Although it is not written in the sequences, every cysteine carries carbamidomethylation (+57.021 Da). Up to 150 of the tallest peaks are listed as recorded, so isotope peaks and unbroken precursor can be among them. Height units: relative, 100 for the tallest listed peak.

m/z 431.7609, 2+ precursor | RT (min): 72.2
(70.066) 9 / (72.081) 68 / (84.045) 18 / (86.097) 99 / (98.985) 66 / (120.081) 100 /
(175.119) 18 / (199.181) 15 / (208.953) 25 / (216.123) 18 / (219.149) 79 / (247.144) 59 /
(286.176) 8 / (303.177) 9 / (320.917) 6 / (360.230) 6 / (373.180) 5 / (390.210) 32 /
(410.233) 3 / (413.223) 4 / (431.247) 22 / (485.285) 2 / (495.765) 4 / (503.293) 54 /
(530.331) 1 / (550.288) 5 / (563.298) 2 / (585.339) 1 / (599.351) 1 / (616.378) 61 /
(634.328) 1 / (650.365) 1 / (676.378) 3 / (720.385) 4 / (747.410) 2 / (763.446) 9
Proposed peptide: VFILSGAR (secure)
Modified residues: none
Molecular formula: C40H67N11O10
Mass error: +0.0 ppm
Backbone bonds with an ion: 6 of 7
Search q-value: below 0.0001
Source protein: Acetyl-CoA C-acetyltransferase (CELE_T02G5.7, Q22101)
Protein's organism: Caenorhabditis elegans
Residues the ladder does not order: G6-A7
Annotation:
m/z 120.081: imm(F)
m/z 86.097: imm(L/I)
m/z 219.149: a2
m/z 72.081: imm(V)
m/z 616.378: y6
m/z 247.144: b2
m/z 503.293: y5
m/z 390.210: y4
m/z 175.119: y1
m/z 763.446: y7
m/z 303.177: y3
m/z 360.230: b3
m/z 373.180: y4-NH3
m/z 485.285: y5-H2O
m/z 599.351: b6-H2O

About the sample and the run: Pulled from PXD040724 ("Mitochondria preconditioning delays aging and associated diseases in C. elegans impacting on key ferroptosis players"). Sample from Caenorhabditis elegans. Sample conditions: material: whole worms; extract: tryptic digest of worm lysate. Protease for the digest: trypsin. The data come from Q Exactive.